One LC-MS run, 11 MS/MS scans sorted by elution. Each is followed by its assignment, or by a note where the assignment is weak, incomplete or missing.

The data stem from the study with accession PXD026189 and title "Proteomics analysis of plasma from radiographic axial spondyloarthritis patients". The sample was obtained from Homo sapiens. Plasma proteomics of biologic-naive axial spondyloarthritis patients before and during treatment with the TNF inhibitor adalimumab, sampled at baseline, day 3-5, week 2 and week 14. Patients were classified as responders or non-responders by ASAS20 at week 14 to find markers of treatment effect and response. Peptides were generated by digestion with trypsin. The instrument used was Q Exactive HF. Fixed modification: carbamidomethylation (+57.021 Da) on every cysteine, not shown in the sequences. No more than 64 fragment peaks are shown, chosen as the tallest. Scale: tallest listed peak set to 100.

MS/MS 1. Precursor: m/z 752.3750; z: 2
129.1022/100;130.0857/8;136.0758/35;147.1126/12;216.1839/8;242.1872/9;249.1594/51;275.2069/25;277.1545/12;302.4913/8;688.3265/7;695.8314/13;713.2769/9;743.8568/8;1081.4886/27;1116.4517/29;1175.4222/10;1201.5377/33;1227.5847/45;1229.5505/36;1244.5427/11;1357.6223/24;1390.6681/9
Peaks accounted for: y_1+ +K (147.1126), y_2+ +K (275.2069), y_11+ (1227.5847), y_12+ +Y (1390.6681), y_12++ (695.8314), b_2+ +IY (277.1545), b_6+ (713.2769), b_10+ (1116.4517), b_11+ +L (1229.5505), b_12+ +K (1357.6223), y_1-H2O+ (129.1022), y_1-NH3+ (130.0857), a_2+ (249.1594), a_11+ (1201.5377), parent-NH3++ (743.8568), int LK (242.1872), Y immonium (136.0758)
Assignment: IYGNQDTSSQLKK, carrying a sodium ion in place of a proton (+21.982 Da) at an undetermined site - probable, 90%
From protein: Inter-alpha-trypsin inhibitor heavy chain H2 (ITIH2, P19823)
Neutral mass: 1502.735 Da

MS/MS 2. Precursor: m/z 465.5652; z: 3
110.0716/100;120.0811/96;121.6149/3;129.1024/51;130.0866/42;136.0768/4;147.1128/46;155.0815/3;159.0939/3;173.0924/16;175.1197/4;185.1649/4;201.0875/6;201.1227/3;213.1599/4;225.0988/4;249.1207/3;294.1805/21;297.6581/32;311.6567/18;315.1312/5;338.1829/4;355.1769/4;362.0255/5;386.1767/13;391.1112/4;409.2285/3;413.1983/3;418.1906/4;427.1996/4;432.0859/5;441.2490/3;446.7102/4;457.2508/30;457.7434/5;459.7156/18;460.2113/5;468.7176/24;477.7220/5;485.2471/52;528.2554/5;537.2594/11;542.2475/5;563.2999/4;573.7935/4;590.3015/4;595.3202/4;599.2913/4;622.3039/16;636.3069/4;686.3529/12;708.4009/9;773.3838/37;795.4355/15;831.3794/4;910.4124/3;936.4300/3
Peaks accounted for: y_1+ +K (147.1128), y_2+ +F (294.1805), y_3+ +F (441.2490), y_6+ +GST (686.3529), y_7+ +S (773.3838), b_2++ +NR (136.0768), b_3+ +N(+0.98) (386.1767), b_4+ +V (485.2471), b_5+ +H (622.3039), b_5++ (311.6567), b_6++ +S (355.1769), b_8++ +GS (427.1996), b_9++ +T (477.7220), y_1-H2O+ (129.1024), y_1-NH3+ (130.0866), b_8-H2O++ (418.1906), b_9-H2O+ (936.4300), b_9-H2O++ (468.7176), b_10-H2O++ (542.2475), a_4+ (457.2508), int HS (225.0988), H immonium (110.0716), F immonium (120.0811)
Assignment: NRN(+0.98)VHSGSTFFK - possible, 55% / N(+0.98)RNVHSGSTFFK - possible, 40%
The site of the modification is ambiguous.
From protein: Inter-alpha-trypsin inhibitor heavy chain H4 (ITIH4, Q14624)
Neutral mass: 1393.674 Da

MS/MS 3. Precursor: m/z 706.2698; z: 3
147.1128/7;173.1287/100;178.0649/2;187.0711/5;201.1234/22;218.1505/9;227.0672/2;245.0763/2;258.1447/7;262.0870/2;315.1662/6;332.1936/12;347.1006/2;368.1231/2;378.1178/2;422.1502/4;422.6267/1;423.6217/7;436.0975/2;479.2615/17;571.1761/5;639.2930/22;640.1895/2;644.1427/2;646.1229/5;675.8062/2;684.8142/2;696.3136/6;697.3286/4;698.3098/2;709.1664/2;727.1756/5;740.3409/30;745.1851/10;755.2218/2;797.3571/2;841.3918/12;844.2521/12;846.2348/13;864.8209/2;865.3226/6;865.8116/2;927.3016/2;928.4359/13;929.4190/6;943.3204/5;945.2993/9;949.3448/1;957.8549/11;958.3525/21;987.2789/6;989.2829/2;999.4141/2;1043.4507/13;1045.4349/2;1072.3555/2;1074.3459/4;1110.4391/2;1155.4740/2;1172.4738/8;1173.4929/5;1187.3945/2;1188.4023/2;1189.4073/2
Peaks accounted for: y_1+ +K (147.1128), y_2+ +A (218.1505), y_3+ +N (332.1936), y_4+ +F (479.2615), y_5+ +C (639.2930), y_6+ +T (740.3409), y_7+ +T (841.3918), y_9+ +DS (1043.4507), y_14++ (865.8116), b_2+ +SL (201.1234), b_3+ +G (258.1447), b_7+ (846.2348), b_8+ +V (945.2993), b_9+ +E (1074.3459), y_3-NH3+ (315.1662), y_10-NH3+ (1155.4740), b_8-H2O+ (927.3016), a_2+ (173.1287), int GE (187.0711), int ED-H2O (227.0672), int ED (245.0763), int TC (262.0870), int GEC (347.1006), int CFN (422.1502)
Assignment: SLGECCDVEDSTTCFNAK plus an aluminium ion in place of three protons (+23.958 Da), site not determined - probable, 90%
From protein: Vitamin D-binding protein (GC, P02774)
Neutral mass: 2115.788 Da

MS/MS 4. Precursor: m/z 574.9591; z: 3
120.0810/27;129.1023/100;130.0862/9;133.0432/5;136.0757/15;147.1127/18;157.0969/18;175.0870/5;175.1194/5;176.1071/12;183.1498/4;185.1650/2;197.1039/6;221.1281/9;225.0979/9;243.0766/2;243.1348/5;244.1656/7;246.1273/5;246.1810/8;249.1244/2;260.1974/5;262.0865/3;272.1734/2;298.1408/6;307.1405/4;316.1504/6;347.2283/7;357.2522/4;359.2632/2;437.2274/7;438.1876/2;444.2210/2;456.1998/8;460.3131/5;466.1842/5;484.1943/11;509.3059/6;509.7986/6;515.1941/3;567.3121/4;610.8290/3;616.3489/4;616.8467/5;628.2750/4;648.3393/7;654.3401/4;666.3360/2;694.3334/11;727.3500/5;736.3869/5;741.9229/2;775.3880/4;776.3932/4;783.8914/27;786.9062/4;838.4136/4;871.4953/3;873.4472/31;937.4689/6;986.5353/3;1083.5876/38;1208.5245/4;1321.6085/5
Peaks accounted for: y_1+ +K (147.1127), y_2+ +V (246.1810), y_3+ +I (359.2632), y_5+ +CE (648.3393), y_6+ +Q (776.3932), y_7+ +P (873.4472), y_7++ (437.2274), y_8+ +L (986.5353), y_9+ +P (1083.5876), y_10++ +H (610.8290), y_11++ +S (654.3401), y_13++ +GW(+15.99) (783.8914), b_2+ +GV (157.0969), y_1-NH3+ (130.0862), a_2+ (129.1023), int SH-CO (197.1039), int SH (225.0979), int EI (243.1348), int GW(+15.99)SH (484.1943), int PQCE (515.1941), int PQCEI (628.2750), C(cam) immonium (133.0432)
Assignment: GVGW(+15.99)SHPLPQCEIVK - likely, 75%
Neutral mass: 1721.855 Da

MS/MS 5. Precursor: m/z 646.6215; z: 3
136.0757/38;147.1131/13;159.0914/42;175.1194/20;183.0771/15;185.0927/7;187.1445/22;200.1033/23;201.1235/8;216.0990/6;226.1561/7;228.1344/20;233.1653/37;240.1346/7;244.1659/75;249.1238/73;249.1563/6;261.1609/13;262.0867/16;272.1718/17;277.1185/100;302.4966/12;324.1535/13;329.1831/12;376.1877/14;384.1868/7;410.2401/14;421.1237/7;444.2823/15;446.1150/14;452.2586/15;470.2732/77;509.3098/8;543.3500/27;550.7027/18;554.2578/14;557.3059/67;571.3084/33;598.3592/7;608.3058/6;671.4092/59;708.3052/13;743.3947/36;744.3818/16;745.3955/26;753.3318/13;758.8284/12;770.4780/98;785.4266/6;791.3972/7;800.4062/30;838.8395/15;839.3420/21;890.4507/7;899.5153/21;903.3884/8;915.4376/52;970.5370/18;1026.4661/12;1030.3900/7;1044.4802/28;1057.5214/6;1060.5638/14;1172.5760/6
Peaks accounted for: y_1+ +R (175.1194), y_2+ +P (272.1718), y_4+ +PT (470.2732), y_5+ +S (557.3059), y_7+ +GW (800.4062), y_8+ +N(+0.98) (915.4376), y_9+ +E (1044.4802), b_2+ +AQ (200.1033), y_4-H2O+ (452.2586), y_9-H2O+ (1026.4661), b_2-NH3+ (183.0771), b_4-H2O+ (384.1868), int CME (421.1237), W immonium (159.0914)
Assignment: AQTTVTCMEN(+0.98)GWSPTPR isolated at M+1 - probable, 90%
Theoretical neutral mass: 1935.8455 Da
Share of listed intensity explained: 28%
From protein: Complement factor H (CFH, P08603)
Neutral mass: 1936.843 Da (M+1 peak)

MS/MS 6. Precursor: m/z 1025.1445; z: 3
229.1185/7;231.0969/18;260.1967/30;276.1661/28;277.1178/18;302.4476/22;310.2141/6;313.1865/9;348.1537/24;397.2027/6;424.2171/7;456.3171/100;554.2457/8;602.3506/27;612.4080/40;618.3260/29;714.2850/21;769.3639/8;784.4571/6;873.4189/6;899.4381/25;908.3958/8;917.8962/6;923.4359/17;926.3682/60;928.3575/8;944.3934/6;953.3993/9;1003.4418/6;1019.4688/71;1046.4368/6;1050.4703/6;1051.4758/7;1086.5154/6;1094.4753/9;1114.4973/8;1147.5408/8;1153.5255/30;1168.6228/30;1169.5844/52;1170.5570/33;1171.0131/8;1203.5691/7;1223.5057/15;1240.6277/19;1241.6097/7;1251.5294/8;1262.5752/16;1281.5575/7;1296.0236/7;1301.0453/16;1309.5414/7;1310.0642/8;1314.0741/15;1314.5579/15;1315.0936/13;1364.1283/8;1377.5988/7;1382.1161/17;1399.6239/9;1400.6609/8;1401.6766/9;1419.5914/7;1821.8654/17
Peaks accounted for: y_2+ +LK (260.1967), y_4+ +PV (456.3171), y_6+ +GV (612.4080), y_8+ +GN(+0.98) (784.4571), y_11+ +PCQ (1169.5844), y_12+ +A (1240.6277), y_13+ +C (1400.6609), y_14++ +H (769.3639), y_19++ (1050.4703), y_20++ +K (1114.4973), b_3+ +QAL (313.1865), b_23++ (1309.5414), b_4-H2O+ (424.2171), b_5-NH3+ (554.2457), b_9-NH3+ (1086.5154), b_15-H2O++ (908.3958), b_16-NH3++ (944.3934), b_22-NH3++ (1251.5294), b_23-NH3++ (1301.0453), parent-NH3+++ (1019.4688), int PVL (310.2141)
Assignment: QALEEFQKEVSSCHCAPCQGN(+0.98)GVPVLK - probable, 90%
Theoretical neutral mass: 3072.4103 Da
Share of listed intensity explained: 40%
From protein: Complement component C8 beta chain (C8B, P07358)
Neutral mass: 3072.412 Da

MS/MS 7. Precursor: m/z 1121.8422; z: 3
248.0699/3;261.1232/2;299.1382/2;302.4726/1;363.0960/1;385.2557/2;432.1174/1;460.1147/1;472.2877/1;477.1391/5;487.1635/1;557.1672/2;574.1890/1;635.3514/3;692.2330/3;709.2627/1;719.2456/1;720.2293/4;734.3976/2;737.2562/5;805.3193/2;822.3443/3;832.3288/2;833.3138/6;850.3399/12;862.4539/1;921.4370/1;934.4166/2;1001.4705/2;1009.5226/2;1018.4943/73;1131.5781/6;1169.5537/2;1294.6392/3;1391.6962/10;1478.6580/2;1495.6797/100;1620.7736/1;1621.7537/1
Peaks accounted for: b_12+ (1478.6580)
Assignment: NFM(+15.99)KTHNTCKAEGSEYQVLYIADDN(+0.98)EIR - unlikely, 25% / NFM(+15.99)KTHNTCKAEGSEYQ(+0.98)VLYIADDNEIR - unlikely, 10% / NFM(+15.99)KTHNTCKAEGSEYQVLYIADDNEIR isolated at M+1 - unlikely, 5%
Deamidation and a 13C precursor both add about 1 Da.
Neutral mass: 3362.505 Da

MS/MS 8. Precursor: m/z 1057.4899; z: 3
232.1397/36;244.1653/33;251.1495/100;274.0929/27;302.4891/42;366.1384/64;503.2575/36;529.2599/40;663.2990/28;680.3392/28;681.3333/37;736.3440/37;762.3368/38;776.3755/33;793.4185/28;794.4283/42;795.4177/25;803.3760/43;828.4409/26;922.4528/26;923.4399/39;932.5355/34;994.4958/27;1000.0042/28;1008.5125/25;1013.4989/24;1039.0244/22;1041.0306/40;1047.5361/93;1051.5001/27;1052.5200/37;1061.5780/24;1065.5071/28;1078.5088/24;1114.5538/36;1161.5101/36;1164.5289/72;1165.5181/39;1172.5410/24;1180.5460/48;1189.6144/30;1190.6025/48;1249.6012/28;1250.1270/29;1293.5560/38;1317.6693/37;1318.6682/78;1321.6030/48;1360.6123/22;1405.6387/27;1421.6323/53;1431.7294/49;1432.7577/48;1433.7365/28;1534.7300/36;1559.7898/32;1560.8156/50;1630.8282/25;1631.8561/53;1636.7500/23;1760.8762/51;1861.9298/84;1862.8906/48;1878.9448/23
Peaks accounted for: y_2+ +GR (232.1397), y_6+ (736.3440), y_10+ (1164.5289), y_11+ +E (1293.5560), y_12+ +Q (1421.6323), y_13+ +I (1534.7300), y_22++ (1321.6030), b_5+ (529.2599), b_8+ +SVL (828.4409), b_12+ (1360.6123), b_13++ +Y (762.3368), b_14+ +L (1636.7500), b_20++ (1161.5101)
Assignment: DGEKVSVLCQ(+0.98)ENYLIQEGEEITCKDGR - possible, 60% / DGEKVSVLCQEN(+0.98)YLIQEGEEITCKDGR - unlikely, 30%
The site of the modification is ambiguous.
From protein: Complement factor H (CFH, P08603)
Neutral mass: 3169.448 Da

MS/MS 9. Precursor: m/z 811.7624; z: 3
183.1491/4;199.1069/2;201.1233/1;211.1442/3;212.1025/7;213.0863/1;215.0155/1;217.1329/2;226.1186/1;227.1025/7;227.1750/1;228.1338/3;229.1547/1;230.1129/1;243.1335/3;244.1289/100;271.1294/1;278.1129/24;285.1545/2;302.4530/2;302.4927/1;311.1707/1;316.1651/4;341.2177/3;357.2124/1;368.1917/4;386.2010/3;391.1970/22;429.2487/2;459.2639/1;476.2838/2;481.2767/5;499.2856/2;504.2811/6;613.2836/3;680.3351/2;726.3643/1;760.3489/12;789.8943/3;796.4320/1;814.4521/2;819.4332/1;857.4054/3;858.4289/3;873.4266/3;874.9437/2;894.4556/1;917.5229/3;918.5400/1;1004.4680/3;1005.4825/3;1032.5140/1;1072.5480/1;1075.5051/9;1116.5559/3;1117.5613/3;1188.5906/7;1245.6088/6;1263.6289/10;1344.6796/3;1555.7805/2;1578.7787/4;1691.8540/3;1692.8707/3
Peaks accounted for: y_2+ +PQ (244.1289), y_3+ +L (357.2124), b_2+ +YN (278.1129), b_3+ +I (391.1970), b_4+ +L (504.2811), b_9+ (1116.5559), b_10+ +F (1263.6289), b_13+ +PFA (1578.7787), b_13++ (789.8943), b_14+ +L (1691.8540), b_15++ +G (874.9437), y_2-H2O+ (226.1186), y_2-NH3+ (227.1025), b_10-H2O+ (1245.6088), a_4+ (476.2838), int LP-CO (183.1491), int LP (211.1442), int QT-H2O (212.1025), int IL (227.1750), int NI (228.1338), int QT (230.1129), int GVQ (285.1545), int PFA (316.1651), int NIL (341.2177), int GVQT (386.2010), int PFAL (429.2487), int PEKEE (613.2836), int PEKEEF (760.3489), b_9+ M+1 (1117.5613), b_14+ M+1 (1692.8707)
Assignment: YNILPEKEEFPFALGVQTLPQ - confident, 99%
Theoretical neutral mass: 2432.2628 Da
Share of listed intensity explained: 75%
From protein: Alpha-2-macroglobulin (A2M, P01023)
Neutral mass: 2432.265 Da

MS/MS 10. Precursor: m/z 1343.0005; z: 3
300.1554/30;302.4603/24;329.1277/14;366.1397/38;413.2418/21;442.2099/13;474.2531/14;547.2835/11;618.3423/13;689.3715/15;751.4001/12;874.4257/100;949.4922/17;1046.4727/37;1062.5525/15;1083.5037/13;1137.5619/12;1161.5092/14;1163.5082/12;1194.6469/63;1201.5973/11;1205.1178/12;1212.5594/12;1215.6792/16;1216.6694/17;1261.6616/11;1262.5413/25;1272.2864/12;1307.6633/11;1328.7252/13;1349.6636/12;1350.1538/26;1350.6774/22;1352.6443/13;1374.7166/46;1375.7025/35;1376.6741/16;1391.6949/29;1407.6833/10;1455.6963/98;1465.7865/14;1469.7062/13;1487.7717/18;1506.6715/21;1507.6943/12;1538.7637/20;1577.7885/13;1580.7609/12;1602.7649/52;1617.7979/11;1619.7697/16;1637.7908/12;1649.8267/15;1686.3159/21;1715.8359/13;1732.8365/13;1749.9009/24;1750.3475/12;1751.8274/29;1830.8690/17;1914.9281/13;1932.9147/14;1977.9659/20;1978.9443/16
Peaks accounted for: y_5+ (547.2835), y_8+ +PTE (874.4257), y_10+ +GD (1046.4727), y_11+ +D (1161.5092), y_12+ +T (1262.5413), y_14+ +ML (1506.6715), y_15+ +I (1619.7697), y_16+ +L (1732.8365), y_29++ (1580.7609), b_3+ +GIE (300.1554), b_4+ +I (413.2418), y_16-NH3+ (1715.8359), y_18-H2O+ (1914.9281), b_7-NH3+ (751.4001), b_25-NH3++ (1374.7166)
Assignment: GIEILNQVQESLPELSNHASILIMLTDGDPTEGVTDR with a sodium ion in place of a proton (+21.982 Da) (unlocalised) - possible, 40%
Neutral mass: 4025.980 Da

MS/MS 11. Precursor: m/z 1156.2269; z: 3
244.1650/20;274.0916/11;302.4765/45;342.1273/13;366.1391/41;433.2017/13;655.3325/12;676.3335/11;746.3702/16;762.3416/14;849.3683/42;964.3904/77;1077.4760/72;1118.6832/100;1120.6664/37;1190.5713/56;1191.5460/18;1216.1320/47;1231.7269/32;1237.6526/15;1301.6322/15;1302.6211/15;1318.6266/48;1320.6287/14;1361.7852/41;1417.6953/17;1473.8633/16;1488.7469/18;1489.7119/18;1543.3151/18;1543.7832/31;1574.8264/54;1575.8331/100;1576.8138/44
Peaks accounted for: y_3+ +EER (433.2017), y_6+ +SNQ (762.3416), y_7+ +S (849.3683), y_8+ +D (964.3904), y_9+ +L (1077.4760), y_10+ +L (1190.5713), y_11+ +Q (1318.6266), y_12+ +V (1417.6953), y_13+ +A (1488.7469), b_8+ (746.3702)
Assignment: SFAAGIQALGGTN(+0.98)INDAMLMAVQLLDSSNQEER isolated at M+1 - likely, 65% / SFAAGIQ(+0.98)ALGGTNINDAMLMAVQLLDSSNQEER isolated at M+1 - unlikely, 20%
From protein: Inter-alpha-trypsin inhibitor heavy chain H4 (ITIH4, Q14624)
Neutral mass: 3465.659 Da (M+1 peak)